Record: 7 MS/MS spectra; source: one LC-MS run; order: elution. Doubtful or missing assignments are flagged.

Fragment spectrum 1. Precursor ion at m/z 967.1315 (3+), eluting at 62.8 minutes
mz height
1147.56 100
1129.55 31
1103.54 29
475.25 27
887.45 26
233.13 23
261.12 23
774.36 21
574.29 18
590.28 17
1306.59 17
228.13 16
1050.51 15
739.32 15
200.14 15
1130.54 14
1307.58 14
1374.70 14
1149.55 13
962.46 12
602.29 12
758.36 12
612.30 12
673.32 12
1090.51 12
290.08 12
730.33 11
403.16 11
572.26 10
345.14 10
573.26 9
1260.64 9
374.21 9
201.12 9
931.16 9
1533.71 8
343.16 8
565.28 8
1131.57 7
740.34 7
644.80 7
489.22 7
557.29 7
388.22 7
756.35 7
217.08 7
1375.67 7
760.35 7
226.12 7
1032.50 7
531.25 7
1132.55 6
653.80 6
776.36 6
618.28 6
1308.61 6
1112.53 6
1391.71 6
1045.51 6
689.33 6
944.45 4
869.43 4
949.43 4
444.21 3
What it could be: unidentified

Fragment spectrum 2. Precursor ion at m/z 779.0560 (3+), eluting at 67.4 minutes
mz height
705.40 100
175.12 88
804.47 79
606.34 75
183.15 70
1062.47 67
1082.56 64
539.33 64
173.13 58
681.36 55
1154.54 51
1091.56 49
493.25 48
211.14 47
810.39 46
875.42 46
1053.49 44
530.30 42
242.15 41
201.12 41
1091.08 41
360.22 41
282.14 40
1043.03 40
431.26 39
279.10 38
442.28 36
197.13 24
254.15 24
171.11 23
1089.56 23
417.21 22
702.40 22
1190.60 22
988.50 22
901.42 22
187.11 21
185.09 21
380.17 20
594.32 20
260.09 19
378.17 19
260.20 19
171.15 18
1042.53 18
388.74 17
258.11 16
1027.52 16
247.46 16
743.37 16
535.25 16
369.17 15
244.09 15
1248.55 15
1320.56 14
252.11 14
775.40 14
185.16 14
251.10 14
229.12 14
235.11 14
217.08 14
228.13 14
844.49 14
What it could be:
1. GAH[+57.0215]GIIVVYDVTDQESYANVK (35%)
2. [+57.0215]-GAHGIIVVYDVTDQESYANVK (30%)
3. something unlisted (35%)
Same sequence; the site is what is uncertain.
Fragment ions for the leading candidate:
360.22	y3
378.17	internal VYD
380.17	b4
431.26	y4
493.25	b5
594.32	y5
606.34	b6
681.36	y6
705.40	b7
804.47	b8
810.39	y7
1053.49	y9
1082.56	b10
1154.54	y10

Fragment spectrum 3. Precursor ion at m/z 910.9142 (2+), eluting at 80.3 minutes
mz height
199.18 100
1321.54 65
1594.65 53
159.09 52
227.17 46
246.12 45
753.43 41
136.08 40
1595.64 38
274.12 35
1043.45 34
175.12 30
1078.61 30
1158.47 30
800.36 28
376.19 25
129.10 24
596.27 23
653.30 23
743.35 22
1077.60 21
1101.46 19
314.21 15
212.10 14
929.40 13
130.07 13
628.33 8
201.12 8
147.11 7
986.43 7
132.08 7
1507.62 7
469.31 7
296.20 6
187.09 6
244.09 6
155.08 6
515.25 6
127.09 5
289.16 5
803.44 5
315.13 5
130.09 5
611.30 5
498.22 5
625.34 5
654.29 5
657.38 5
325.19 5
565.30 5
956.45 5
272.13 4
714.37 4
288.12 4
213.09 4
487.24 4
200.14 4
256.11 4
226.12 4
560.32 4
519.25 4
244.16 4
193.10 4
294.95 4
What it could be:
1. LISWYDNE[+57.0215]FGYSNR (40%)
2. something unlisted (60%)
Fragment ions:
136.08	Y immonium
159.09	W immonium
175.12	y1
199.18	a2
201.12	internal IS
227.17	b2
246.12	internal SW-CO
256.11	internal SW-H2O
272.13	y2-NH3
274.12	internal SW
289.16	y2
296.20	b3-H2O
314.21	b3
376.19	y3
596.27	y5
743.35	y6
929.40	y7
1043.45	y8
1158.47	y9
1321.54	y10
1507.62	y11
1594.65	y12

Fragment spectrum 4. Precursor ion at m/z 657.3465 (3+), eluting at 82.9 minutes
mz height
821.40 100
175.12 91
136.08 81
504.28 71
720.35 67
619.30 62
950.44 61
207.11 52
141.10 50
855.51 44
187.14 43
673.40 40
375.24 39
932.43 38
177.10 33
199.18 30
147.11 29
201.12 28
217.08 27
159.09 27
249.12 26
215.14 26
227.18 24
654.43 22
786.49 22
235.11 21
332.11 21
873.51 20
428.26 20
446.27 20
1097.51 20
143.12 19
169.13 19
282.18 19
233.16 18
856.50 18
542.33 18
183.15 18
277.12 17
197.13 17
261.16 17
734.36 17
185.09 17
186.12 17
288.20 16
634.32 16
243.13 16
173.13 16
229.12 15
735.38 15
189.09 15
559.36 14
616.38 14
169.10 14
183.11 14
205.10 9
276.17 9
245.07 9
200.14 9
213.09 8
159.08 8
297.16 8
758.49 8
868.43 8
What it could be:
1. [+57.0215]-KLFIGGLSFETTDESLR (90%)
Modified residues: carbamidomethylation on the N-terminus
Calculated monoisotopic mass: 1969.0157 Da
Matched intensity: 67%
Fragment ions:
141.10	b2-H2O^2
173.13	internal LS-CO
175.12	y1
183.11	internal LS-H2O
186.12	b1
189.09	internal TD-CO
201.12	internal LS
207.11	internal SF-CO
217.08	internal TD
233.16	internal LF-CO
235.11	internal SF
245.07	internal DE
249.12	internal FE-CO
261.16	internal LF
277.12	internal FE
282.18	b2-NH3
288.20	y2
332.11	internal DES
375.24	y3
428.26	b3-H2O
446.27	b3
504.28	y4
542.33	b4-NH3
559.36	b4
616.38	b5
619.30	y5
673.40	b6
720.35	y6
758.49	a7
786.49	b7
821.40	y7
855.51	b8-H2O
873.51	b8
932.43	y8-H2O
950.44	y8
1097.51	y9

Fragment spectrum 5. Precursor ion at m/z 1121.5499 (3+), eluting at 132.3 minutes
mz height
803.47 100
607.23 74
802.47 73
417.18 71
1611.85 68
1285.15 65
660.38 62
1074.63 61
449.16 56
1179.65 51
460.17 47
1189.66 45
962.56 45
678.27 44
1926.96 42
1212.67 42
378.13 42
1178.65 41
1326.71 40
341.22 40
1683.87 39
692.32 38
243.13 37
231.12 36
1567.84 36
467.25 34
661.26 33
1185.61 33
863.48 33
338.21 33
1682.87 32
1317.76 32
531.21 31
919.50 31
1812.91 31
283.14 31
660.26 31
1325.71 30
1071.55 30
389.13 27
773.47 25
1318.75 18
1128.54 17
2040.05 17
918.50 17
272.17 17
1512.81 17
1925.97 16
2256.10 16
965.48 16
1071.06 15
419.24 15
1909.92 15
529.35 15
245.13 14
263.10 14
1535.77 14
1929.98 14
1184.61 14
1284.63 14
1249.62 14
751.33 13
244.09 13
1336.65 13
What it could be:
1. TTFDEAM[+15.9949]ADLHTLSEDSYKDSTLIMQLLR via the M+2 peak (90%)
Modified residues: oxidation on M7
Calculated monoisotopic mass: 3359.5901 Da
Matched intensity: 16%
Fragment ions:
529.35	y4
660.38	y5
773.47	y6
1074.63	y9
1189.66	y10
1317.76	y11
1567.84	y13
1682.87	y14
1683.87	y14+i

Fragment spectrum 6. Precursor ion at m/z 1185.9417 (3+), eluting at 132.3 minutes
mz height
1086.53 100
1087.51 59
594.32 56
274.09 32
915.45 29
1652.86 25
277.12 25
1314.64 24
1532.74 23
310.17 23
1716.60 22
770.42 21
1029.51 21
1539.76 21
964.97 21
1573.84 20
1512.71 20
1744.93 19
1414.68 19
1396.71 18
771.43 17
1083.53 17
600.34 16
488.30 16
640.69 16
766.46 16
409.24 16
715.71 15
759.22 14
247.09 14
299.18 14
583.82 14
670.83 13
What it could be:
1. SLDDIDLSALRDPAGIFELVEVVGNGTYGQVYK via the M+2 peak (85%)
2. something unlisted (15%)
Modified residues: none
Calculated monoisotopic mass: 3552.7988 Da
Matched intensity: 42%
Fragment ions:
310.17	y2
409.24	y3
594.32	y5
915.45	y8
964.97	b18^2
1029.51	y9
1086.53	y10
1314.64	b12
1539.76	b15
1652.86	b16

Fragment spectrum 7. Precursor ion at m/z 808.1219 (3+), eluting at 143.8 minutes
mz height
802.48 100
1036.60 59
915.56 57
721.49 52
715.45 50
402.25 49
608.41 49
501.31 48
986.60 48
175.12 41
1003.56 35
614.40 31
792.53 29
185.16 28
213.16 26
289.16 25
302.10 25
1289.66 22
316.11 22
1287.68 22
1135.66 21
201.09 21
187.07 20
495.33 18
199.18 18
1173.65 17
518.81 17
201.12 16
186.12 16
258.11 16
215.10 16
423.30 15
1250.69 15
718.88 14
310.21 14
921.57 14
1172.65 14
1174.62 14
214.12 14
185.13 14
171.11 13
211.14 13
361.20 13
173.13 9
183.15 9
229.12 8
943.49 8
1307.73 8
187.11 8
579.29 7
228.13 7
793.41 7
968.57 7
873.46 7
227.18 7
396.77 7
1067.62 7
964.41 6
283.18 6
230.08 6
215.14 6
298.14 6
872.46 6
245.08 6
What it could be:
1. K[+57.0215]PLVIIAEDVDGEALSTLVLNR (50%)
2. [+57.0215]-KPLVIIAEDVDGEALSTLVLNR (40%)
Same sequence; the site is what is uncertain.
Fragment ions for the leading candidate:
173.13	internal LS-CO
175.12	y1
183.15	internal PL-CO
185.13	internal IA
185.16	internal LV-CO
187.07	internal GE
187.11	internal DV-CO
199.18	internal II-CO
201.09	internal AE
201.12	internal LS
211.14	internal PL
213.16	internal LV
215.10	internal DV
215.14	internal TL
227.18	internal II
228.13	internal LN
245.08	internal ED
258.11	internal GEA
283.18	b2
289.16	y2
302.10	internal DGE
310.21	internal PLV
316.11	internal AED
396.77	b7^2
402.25	y3
423.30	internal PLVI
495.33	b4
501.31	y4
518.81	b9^2
608.41	b5
614.40	y5
715.45	y6
718.88	b13^2
721.49	b6
792.53	b7
802.48	y7
915.56	y8
921.57	b8
986.60	y9
1036.60	b9
1135.66	b10
1172.65	y11
1173.65	y11+i
1250.69	b11
1287.68	y12
1307.73	b12

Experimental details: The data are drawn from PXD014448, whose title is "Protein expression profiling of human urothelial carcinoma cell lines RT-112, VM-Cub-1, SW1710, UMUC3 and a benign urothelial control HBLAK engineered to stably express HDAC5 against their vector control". The sample was obtained from Homo sapiens. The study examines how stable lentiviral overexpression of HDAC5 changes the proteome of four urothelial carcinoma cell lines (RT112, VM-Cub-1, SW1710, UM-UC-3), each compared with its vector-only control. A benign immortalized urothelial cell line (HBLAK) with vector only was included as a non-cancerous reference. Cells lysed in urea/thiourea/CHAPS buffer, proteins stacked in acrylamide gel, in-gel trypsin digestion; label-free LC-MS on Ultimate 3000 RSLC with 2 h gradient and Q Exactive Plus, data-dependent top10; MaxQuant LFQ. Sample conditions: strain: SW1710; material: cultured cells; genotype: HDAC5 overexpression (lentiviral); health: urothelial carcinoma; medium: DMEM GlutaMAX with 10% fetal calf serum. Enzyme: trypsin. Fragment ions were generated by HCD.